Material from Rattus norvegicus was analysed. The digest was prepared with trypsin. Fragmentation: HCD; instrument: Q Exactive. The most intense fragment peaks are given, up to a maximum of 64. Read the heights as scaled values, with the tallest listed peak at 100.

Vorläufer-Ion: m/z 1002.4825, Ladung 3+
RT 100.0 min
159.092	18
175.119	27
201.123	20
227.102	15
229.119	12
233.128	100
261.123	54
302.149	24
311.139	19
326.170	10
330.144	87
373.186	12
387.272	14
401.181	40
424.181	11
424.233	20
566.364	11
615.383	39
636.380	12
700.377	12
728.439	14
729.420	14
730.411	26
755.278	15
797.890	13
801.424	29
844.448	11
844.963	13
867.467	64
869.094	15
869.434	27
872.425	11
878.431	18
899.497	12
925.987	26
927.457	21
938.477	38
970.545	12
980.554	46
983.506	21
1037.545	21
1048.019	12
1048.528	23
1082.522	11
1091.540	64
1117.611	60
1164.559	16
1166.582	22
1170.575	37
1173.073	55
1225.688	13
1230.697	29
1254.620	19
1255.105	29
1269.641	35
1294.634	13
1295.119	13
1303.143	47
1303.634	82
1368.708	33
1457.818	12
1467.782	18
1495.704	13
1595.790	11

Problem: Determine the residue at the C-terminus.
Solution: Arginine, i.e. R.

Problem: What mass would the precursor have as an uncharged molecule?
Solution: 3004.426 Da, which is the difference m/z − 1.00728 multiplied by 3.

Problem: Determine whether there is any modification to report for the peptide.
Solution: Yes. Mods: cyclisation to pyroglutamate on the N-terminus.

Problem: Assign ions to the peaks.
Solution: 175.119 y1 +R; 387.272 y3 +VI; 615.383 y5 +VE; 730.411 y6 +D; 867.467 y7 +H; 980.554 y8 +L; 1117.611 y9 +H; 1230.697 y10 +L; 1457.818 y12 +NL; 729.420 y12++; 925.987 y15++ +YTE; 983.506 y16++ +D; 1048.019 y17++ +E; 1091.540 y18++ +S; 1173.073 y19++ +Y; 1254.620 y20++ +Y; 1303.143 y21++ +P; 330.144 b3 +[-17.0265]-QAF; 401.181 b4 +A; 1164.559 y19-NH3++; 302.149 a3; 373.186 a4; 201.123 internal VE-CO; 229.119 internal VE; 233.128 internal PY-CO; 261.123 internal PY; 1048.528 y17++ M+1; 1303.634 y21++ M+1

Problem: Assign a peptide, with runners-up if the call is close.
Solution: [-17.0265]-QAFAPYYSEDYTENLLHLHDVEVIR
Probability correct: 0.99
Lower-ranked matches: none found

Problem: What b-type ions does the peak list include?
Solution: b3 and b4.

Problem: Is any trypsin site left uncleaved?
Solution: It has none.

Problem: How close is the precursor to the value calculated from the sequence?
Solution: Calculated m/z: 1002.4820; error: +0.5 ppm.

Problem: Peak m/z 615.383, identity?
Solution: The identity of the m/z 615.383 peak is y5: the last 5 residues (VEVIR), charge 1+.